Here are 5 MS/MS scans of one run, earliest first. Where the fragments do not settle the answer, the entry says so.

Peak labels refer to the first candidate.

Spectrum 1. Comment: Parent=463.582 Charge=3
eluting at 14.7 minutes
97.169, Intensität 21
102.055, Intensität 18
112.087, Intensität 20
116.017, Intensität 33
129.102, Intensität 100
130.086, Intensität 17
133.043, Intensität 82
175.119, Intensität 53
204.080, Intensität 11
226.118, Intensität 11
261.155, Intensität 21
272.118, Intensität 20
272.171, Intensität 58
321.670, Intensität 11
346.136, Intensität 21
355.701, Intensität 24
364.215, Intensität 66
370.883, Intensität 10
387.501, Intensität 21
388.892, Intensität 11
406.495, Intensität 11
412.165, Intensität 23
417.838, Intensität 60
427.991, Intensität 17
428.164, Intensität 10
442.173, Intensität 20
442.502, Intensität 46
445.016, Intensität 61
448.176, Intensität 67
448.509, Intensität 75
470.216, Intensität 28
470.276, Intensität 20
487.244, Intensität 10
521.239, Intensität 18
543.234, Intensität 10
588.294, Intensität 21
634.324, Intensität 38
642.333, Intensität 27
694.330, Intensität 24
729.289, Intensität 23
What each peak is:
y2 +NK 261.155
y4 +EM 521.239
y5 +L 634.324
b5 642.333
b5(2+) 321.670
y1-18 129.102
y1-17 130.086
imm(E) 102.055
imm(R-17) 112.087
Likeliest peptide: NRKNEILEMNK (0.85)

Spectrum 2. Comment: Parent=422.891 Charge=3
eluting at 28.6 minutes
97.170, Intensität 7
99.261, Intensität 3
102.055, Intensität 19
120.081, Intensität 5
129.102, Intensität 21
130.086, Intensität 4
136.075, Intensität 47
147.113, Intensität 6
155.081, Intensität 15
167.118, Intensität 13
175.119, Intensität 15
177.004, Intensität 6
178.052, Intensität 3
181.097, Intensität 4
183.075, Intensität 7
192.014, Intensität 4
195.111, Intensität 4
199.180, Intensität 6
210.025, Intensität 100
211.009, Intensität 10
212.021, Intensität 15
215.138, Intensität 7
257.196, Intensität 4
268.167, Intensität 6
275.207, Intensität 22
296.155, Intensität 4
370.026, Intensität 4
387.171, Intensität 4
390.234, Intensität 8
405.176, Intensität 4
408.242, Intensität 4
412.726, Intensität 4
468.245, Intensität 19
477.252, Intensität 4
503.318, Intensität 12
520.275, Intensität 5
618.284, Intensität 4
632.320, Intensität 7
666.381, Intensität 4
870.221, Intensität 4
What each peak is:
y1 +K 147.113
y2 +K 275.207
y3 +D 390.234
y4 +I 503.318
y5 +Y 666.381
y7(2+) +GT 412.726
y8(2+) +E 477.252
y1-18 129.102
y1-17 130.086
y2-18 257.196
y8-18(2+) 468.245
b2-18 183.075
b3-18 296.155
a1 102.055
internal YIDK 520.275
imm(Y) 136.075
Likeliest peptide: EAIEGTYIDKK (0.99)

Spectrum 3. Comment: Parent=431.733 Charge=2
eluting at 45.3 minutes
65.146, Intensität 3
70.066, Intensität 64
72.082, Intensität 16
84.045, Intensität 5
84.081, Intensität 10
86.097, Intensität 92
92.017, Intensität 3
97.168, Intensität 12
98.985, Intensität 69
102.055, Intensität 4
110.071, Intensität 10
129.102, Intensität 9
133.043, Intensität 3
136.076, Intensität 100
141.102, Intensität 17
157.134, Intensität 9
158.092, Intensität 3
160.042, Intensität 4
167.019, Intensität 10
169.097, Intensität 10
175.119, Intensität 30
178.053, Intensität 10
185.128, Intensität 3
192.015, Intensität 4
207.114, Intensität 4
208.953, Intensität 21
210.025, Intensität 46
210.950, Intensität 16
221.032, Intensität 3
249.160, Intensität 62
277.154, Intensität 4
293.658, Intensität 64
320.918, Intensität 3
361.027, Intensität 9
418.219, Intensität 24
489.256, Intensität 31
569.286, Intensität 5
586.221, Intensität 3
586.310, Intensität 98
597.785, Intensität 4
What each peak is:
y1 +R 175.119
y3 +GW 418.219
y4 +A 489.256
y5 +P 586.310
y5(2+) 293.658
b2 +IY 277.154
y1-17 158.092
y5-17 569.286
a2 249.160
internal PA-28 141.102
internal PA 169.097
imm(P) 70.066
imm(L/I) 86.097
imm(Y) 136.076
Likeliest peptide: IYPAGWR (0.50)

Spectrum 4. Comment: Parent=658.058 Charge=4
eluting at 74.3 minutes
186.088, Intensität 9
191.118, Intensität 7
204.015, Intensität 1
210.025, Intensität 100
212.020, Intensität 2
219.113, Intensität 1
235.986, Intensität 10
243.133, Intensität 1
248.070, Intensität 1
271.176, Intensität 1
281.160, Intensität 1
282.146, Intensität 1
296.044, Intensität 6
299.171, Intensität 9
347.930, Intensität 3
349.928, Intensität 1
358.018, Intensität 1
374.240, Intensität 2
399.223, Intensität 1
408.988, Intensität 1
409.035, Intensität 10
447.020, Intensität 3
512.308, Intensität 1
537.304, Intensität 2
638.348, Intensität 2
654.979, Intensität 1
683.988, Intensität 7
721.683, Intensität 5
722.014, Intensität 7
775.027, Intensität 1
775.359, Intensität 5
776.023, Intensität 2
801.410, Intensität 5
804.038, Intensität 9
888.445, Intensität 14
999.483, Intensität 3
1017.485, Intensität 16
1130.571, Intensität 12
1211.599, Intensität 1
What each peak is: -
Likeliest peptide: no confident match
Some peaks fit a peptide that may have been co-isolated: NALESYTYNIK (2+, m/z 658.33): b2 186.088, b3 299.171, y3 374.240, y4 537.304, y5 638.348, y6 801.410, y7 888.445, y8 1017.485, y9 1130.571

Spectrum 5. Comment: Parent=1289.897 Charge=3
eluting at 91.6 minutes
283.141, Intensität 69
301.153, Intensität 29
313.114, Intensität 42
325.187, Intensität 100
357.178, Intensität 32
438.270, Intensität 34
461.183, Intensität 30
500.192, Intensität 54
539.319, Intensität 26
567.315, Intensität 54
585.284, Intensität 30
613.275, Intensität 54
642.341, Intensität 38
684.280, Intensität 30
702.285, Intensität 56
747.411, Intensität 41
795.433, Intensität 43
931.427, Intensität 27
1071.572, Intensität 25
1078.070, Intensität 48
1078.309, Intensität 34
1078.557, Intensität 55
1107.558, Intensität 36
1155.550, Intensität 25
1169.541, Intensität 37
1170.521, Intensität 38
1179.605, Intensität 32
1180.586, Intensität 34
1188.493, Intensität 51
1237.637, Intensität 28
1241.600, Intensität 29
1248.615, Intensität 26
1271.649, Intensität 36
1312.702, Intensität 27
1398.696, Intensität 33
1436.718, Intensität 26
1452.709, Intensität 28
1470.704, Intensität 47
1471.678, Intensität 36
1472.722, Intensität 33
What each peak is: -
Likeliest peptide: unassigned

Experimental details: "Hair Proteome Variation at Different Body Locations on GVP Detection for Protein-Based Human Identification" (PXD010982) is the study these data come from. Material from Homo sapiens was analysed. The study examines how the hair proteome varies between body locations (head, arm, pubic) and whether this affects detection of genetically variant peptides used for protein-based human identification. Single one-inch hairs from three individuals, four replicate hairs per body location, were analysed by bottom-up proteomics, including one replicate set prepared by protein/DNA co-extraction. Sample details: material: hair. The digest was prepared with trypsin. Acquired on Q Exactive with HCD.